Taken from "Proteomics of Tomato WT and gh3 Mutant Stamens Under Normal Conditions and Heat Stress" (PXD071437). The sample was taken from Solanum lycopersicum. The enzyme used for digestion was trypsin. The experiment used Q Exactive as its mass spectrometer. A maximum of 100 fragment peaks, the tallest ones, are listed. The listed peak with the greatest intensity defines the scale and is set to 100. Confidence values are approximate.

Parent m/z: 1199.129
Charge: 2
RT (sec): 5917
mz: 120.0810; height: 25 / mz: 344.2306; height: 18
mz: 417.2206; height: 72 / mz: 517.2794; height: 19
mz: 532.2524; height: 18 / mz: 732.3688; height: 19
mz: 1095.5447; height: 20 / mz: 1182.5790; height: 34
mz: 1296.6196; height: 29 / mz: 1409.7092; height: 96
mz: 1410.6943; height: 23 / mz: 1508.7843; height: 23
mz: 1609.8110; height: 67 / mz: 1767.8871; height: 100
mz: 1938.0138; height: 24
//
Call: AAFGLGISATVLNSSLYTVDGGQR (99%)
Modifications: none
Calculated monoisotopic mass: 2396.2336 Da
Backbone bonds with an ion: 12 of 23
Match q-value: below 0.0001
Protein: Prohibitin (LOC101261982, A0A3Q7JIS6)
Taxon: Solanum lycopersicum
Observed mass: 2396.243 Da
Stretches of unproven order: A1-L5, S8-A9, S15-Y17, T18-V19, G21-R24
Labelled peaks:
  417.2206 y4
  532.2524 y5 +D
  732.3688 y7 +TV
  1095.5447 y10 +SLY
  1182.5790 y11 +S
  1296.6196 y12 +N
  1409.7092 y13 +L
  1508.7843 y14 +V
  1609.8110 y15 +T
  1767.8871 y17 +SA
  1938.0138 y19 +GI
  517.2794 b6
  120.0810 F immonium